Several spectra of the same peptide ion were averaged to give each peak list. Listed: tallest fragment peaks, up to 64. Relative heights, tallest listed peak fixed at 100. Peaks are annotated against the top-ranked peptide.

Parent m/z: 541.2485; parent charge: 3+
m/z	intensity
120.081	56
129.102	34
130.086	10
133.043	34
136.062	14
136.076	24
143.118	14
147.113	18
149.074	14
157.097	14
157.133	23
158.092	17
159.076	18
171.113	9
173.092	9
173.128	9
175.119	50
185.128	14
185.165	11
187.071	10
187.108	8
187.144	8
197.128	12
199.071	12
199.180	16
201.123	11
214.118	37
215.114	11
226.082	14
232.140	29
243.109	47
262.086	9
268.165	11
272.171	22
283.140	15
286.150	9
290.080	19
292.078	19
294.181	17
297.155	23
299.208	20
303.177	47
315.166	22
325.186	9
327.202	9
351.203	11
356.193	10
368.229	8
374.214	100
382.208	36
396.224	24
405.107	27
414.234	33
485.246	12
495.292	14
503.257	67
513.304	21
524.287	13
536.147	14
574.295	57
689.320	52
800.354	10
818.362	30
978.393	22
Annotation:
175.119: y(1) +R
232.140: y(2) +G
303.177: y(3) +A
374.214: y(4) +A
503.257: y(5) +E
574.295: y(6) +A
689.320: y(7) +D
818.362: y(8) +E
978.393: y(9) +C(cam)
157.097: b(2) +VG
214.118: b(3) +G
327.202: b(4) +L
414.234: b(5) +S
513.304: b(6) +V
158.092: y(1)-17
215.114: y(2)-17
286.150: y(3)-17
485.246: y(5)-18
800.354: y(8)-18
396.224: b(5)-18
495.292: b(6)-18
129.102: a(2)
299.208: a(4)
143.118: GL-28 internal
159.076: DA-28 internal
171.113: GL internal
173.128: LS-28 internal
187.071: DA internal
187.108: SV internal
201.123: LS internal
262.086: C(cam)E-28 internal
290.080: C(cam)E internal
292.078: MC(cam) internal
315.166: GGLS internal
405.107: C(cam)ED internal
536.147: MC(cam)ED internal
133.043: immonium C(cam)
What it could be: {"VGGLSVMC(cam)EDAEAAGR": 0.99}
Explained intensity: 66%
Protein match: Aromatic-amino-acid aminotransferase (tyrB, P04693)
Residues: 256-271
Stretches of unproven order: V1-G2

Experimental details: The sample is from Escherichia coli. For these spectra the fragmentation method was HCD.